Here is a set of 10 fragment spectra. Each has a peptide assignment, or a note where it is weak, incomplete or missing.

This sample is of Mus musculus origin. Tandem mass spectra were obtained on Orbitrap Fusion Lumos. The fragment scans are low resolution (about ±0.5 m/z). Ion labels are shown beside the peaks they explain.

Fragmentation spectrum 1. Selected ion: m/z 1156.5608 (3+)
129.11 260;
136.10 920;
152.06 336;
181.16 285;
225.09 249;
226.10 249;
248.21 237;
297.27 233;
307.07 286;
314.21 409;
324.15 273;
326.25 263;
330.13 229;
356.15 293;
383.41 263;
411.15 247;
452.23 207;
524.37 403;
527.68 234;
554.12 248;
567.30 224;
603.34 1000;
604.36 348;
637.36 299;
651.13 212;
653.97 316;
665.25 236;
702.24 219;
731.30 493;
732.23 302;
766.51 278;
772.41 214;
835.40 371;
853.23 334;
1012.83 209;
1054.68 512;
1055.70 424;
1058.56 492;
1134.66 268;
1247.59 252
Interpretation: unknown

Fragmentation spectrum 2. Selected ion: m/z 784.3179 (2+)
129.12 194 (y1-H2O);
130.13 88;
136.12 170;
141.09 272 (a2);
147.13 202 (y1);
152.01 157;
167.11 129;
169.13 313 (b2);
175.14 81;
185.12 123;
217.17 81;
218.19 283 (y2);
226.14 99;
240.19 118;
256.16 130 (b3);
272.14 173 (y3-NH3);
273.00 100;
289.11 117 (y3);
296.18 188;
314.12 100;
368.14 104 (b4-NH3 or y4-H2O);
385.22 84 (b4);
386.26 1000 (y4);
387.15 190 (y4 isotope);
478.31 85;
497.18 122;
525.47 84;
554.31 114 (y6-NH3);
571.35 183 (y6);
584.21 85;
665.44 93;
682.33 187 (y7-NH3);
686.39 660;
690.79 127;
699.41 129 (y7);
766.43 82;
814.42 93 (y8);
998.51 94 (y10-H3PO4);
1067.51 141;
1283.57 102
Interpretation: APSESS(+79.97)DDQGQPAAK
Estimated confidence: more likely than not, 65%
Other possibilities: APSES(+79.97)SDDQGQPAAK, less likely, 35%
Source protein: Protein turtle homolog B (Igsf9b, E9PZ19)

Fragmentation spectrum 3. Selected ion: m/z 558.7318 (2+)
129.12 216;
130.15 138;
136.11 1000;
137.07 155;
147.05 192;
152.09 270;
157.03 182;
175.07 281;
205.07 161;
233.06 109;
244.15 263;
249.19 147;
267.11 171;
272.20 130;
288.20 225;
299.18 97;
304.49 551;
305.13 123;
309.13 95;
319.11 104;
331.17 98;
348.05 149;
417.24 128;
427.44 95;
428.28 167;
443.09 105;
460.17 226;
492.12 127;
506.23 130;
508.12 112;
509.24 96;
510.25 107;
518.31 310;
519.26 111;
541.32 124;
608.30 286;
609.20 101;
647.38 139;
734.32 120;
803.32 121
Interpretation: no reliable match

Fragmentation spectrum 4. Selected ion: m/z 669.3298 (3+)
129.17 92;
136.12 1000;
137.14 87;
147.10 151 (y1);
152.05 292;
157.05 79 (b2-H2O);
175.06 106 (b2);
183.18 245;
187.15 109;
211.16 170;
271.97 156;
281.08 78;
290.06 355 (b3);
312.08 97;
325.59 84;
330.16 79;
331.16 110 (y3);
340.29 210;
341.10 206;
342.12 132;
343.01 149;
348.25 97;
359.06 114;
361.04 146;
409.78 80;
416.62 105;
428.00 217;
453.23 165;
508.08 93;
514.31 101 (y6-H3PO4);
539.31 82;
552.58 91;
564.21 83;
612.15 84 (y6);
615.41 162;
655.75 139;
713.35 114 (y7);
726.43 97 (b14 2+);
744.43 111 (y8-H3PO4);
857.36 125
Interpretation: SSDVPLPLELLETGGS(+79.97)PSK
Estimated confidence: highly likely, 95%
Precursor mass error: +0.9 ppm
Source protein: Serine/threonine-protein kinase Nek1 (Nek1, P51954)
Order not fixed by the main ion series: V4-E12, G15-S16, P17-S18

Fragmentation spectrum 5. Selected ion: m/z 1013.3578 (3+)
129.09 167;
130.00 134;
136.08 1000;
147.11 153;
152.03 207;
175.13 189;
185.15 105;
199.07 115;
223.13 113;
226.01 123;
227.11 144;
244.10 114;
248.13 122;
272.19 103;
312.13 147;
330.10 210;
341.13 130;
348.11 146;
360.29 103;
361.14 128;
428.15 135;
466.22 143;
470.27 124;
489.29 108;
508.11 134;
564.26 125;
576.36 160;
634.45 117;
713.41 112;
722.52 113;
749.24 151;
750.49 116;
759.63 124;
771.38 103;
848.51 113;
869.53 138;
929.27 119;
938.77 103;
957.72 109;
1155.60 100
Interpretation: not identified

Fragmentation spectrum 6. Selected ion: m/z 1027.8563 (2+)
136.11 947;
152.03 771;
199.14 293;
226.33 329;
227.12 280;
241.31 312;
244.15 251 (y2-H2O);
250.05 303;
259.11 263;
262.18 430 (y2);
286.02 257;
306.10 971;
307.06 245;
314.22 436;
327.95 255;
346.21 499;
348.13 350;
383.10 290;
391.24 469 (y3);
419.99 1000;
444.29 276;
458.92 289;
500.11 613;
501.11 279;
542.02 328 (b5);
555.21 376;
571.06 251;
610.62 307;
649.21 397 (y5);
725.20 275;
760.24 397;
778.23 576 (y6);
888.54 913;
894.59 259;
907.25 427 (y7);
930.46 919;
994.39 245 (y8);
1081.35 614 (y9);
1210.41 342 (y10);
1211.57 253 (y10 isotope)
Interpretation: ASES(+79.97)SSSEESSEEEEEDK
Estimated confidence: less likely, 35%
Other possibilities: ASESS(+79.97)SSEESSEEEEEDK, less likely, 25%; AS(+79.97)ESSSSEESSEEEEEDK, less likely, 20%; ASESSS(+79.97)SEESSEEEEEDK, less likely, 10%
Source protein: Nucleolar and coiled-body phosphoprotein 1 (Nolc1, E9Q5C9)

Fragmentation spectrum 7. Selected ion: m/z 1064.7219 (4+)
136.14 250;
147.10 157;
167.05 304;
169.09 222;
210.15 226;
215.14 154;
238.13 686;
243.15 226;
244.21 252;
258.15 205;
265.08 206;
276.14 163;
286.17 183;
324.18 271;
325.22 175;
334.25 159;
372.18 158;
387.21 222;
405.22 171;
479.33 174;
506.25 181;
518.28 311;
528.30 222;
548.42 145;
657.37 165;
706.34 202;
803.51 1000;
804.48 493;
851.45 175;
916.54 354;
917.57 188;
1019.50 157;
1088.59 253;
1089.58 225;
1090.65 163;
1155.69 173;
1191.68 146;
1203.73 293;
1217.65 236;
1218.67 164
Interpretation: unidentified

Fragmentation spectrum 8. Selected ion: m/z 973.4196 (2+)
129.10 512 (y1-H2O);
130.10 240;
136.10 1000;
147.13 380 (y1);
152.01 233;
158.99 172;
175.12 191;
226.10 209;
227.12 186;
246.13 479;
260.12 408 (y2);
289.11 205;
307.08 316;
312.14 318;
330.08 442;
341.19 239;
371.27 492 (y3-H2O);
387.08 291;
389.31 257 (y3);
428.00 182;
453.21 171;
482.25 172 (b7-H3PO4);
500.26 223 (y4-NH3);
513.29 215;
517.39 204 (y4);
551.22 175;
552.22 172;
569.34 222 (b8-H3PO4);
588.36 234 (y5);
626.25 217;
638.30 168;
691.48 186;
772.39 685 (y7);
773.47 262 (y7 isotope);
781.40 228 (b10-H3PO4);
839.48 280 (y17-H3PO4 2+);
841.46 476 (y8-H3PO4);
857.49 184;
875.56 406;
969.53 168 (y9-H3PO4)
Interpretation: LGT(+79.97)GGGGSPDKS(+79.97)PSAQELK
Estimated confidence: about even, 55%
Other possibilities: LGTGGGGS(+79.97)PDKS(+79.97)PSAQELK, about even, 40%
Source protein: E3 ubiquitin-protein ligase CHIP (Stub1, Q9WUD1)

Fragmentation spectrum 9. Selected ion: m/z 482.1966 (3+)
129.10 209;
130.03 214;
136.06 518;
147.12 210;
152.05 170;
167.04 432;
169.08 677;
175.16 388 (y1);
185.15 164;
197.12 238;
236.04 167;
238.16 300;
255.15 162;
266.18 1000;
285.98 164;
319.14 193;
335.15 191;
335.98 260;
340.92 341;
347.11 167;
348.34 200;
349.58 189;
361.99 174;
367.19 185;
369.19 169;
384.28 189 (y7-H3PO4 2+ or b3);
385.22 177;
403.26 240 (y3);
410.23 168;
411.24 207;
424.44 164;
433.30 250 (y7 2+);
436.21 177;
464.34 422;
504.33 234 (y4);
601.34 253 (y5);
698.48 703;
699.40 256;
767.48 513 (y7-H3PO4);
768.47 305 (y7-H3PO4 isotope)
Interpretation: ESS(+79.97)PVPS(+79.97)PTLDR
Estimated confidence: more likely than not, 75%
Other possibilities: ES(+79.97)SPVPS(+79.97)PTLDR, less likely, 20%
Source protein: Spectrin beta chain, non-erythrocytic 1 (Sptbn1, Q62261)

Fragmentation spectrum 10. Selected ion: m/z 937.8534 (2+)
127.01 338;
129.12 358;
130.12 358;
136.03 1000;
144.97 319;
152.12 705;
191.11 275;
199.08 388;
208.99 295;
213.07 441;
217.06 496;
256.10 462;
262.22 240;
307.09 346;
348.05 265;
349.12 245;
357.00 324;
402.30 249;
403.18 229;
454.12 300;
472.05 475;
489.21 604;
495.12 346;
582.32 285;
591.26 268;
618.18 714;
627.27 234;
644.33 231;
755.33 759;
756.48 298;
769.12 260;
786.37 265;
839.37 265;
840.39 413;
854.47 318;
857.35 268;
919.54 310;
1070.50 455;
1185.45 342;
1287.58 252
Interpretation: no confident match